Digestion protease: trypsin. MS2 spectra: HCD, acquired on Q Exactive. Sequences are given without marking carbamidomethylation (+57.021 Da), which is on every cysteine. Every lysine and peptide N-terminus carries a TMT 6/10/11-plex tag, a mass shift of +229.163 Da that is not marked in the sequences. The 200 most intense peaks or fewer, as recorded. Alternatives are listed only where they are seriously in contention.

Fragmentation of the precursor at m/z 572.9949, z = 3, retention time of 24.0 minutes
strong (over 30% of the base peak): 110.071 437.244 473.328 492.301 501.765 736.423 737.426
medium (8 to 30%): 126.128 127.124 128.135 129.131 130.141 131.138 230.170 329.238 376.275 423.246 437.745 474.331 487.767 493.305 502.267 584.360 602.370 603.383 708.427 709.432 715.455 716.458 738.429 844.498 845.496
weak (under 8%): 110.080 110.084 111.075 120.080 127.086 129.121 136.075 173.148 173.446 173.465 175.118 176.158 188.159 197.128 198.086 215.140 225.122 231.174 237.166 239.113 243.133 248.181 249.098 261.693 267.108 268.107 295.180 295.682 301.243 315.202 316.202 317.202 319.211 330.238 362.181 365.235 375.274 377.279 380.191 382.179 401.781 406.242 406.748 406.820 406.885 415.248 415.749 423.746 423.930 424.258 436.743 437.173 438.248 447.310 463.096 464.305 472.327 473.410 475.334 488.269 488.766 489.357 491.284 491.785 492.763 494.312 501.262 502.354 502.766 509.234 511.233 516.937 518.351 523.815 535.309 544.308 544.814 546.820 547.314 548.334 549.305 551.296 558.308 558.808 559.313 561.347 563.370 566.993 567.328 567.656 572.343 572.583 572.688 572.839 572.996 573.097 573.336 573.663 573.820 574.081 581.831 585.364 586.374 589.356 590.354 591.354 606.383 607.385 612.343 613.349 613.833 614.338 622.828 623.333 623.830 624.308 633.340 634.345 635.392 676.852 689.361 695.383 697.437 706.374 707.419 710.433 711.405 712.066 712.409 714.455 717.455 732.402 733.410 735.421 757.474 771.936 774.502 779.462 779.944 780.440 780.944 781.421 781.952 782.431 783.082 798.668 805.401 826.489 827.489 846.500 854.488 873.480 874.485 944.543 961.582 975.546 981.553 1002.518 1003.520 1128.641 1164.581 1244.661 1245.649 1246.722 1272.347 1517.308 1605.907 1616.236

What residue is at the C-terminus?
Lysine, K.

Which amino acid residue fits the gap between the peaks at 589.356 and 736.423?
Gap of 147.067 observed, consistent with residue mass 147.068 for phenylalanine (F).

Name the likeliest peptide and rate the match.
VYPFHEIEPK - firm

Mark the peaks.
y1 at 376.28 | y2 at 473.33 | y2(2+) at 237.17 | y3 at 602.37 | y4 at 715.46 | y5 at 844.50 | y6 at 981.55 | y6(2+) at 491.28 | b1 at 329.24 | b2 at 492.30 | b3 at 589.36 | b4 at 736.42 | b5 at 873.48 | b5(2+) at 437.24 | b6 at 1002.52 | b6(2+) at 501.77 | b7(2+) at 558.31 | b8 at 1244.66 | b8(2+) at 622.83 | y3-H2O at 584.36 | y4-H2O at 697.44 | y5-H2O at 826.49 | b6-H2O(2+) at 492.76 | b7-H2O(2+) at 549.31 | a1 at 301.24 | a2 at 464.31 | a4 at 708.43 | p-H2O(3+) at 566.99 | p(3+) at 573.00 | int(EI-CO) at 215.14 | int(EI-H2O) at 225.12 | int(HE-CO) at 239.11 | int(EI) at 243.13 | int(HE-H2O) at 249.10 | int(HE) at 267.11 | int(HEI-H2O) at 362.18 | int(HEI) at 380.19 | int(HEIE) at 509.23 | int(PFHE) at 511.23 | imm H at 110.07 | imm F at 120.08 | imm Y at 136.08 | tag ion at 230.17 | tag reporter at 126.13 | tag reporter at 127.12 | tag reporter at 128.14 | tag reporter at 129.13 | tag reporter at 130.14 | tag reporter at 131.14 | imm H 13C at 111.08 | tag ion 13C at 231.17 | b1 13C at 330.24 | y1 13C at 377.28 | b5(2+) 13C at 437.75 | b5(2+) 13C2 at 438.25 | y2 13C at 474.33 | y2 13C2 at 475.33 | y6(2+) 13C at 491.79 | b2 13C at 493.31 | b2 13C2 at 494.31 | b6(2+) 13C at 502.27 | b6(2+) 13C2 at 502.77 | b7(2+) 13C at 558.81 | b7(2+) 13C2 at 559.31 | p-H2O(3+) 13C at 567.33 | p(3+) 13C at 573.34 | y3-H2O 13C at 585.36 | b3 13C at 590.35 | b3 13C2 at 591.35 | b8(2+) 13C at 623.33 | b8(2+) 13C2 at 623.83 | a4 13C at 709.43 | a4 13C2 at 710.43 | y4 13C at 716.46 | y4 13C2 at 717.46 | b4 13C at 737.43 | b4 13C2 at 738.43 | y5-H2O 13C at 827.49 | y5 13C at 845.50 | y5 13C2 at 846.50 | b5 13C at 874.49 | b6 13C at 1003.52

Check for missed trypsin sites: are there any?
No, none.

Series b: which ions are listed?
b1, b2, b3, b4, b5, b6, b7 and b8.

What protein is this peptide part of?
Leucine--tRNA ligase, chloroplastic/mitochondrial (EMB2369, Q9XEA0), residues 84 to 93 (shared; other genes: 4).

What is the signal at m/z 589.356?
The ion b3 gives the peak at m/z 589.356; it corresponds to the first 3 residues (VYP), charge 1+.